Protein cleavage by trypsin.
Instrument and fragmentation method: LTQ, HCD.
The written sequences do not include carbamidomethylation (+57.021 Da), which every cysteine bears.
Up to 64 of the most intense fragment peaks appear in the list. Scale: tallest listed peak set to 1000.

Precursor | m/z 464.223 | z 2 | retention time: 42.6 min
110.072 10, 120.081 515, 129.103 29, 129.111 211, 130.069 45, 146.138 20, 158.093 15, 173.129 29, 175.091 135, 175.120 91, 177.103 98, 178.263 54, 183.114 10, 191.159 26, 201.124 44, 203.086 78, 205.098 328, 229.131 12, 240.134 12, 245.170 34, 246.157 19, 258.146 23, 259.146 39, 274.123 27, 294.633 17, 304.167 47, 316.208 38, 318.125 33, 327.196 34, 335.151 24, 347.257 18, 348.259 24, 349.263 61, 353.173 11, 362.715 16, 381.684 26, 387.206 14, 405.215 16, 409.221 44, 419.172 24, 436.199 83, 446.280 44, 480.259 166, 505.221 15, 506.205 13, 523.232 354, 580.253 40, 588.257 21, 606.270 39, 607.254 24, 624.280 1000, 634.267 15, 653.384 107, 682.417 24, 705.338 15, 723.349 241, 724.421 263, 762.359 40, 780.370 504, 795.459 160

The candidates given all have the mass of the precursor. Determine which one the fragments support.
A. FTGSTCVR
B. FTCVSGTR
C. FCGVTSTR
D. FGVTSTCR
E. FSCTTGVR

Candidate D, FGVTSTCR.

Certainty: 0.99
Fragment matches: 120.081 immonium F | 158.093 y1-NH3 | 173.129 int VT-CO | 175.120 y1 | 177.103 a2 | 183.114 int VT-H2O | 201.124 int VT | 205.098 b2 | 240.134 int GVT-H2O | 258.146 int GVT | 304.167 b3 | 318.125 y2-NH3 | 335.151 y2 | 353.173 y6-H2O++ | 381.684 y7-H2O++ | 387.206 b4-H2O | 405.215 b4 | 419.172 y3-NH3 | 436.199 y3 | 505.221 y4-H2O | 506.205 y4-NH3 | 523.232 y4 | 606.270 y5-H2O | 607.254 y5-NH3 | 624.280 y5 | 705.338 y6-H2O | 723.349 y6 | 762.359 y7-H2O | 780.370 y7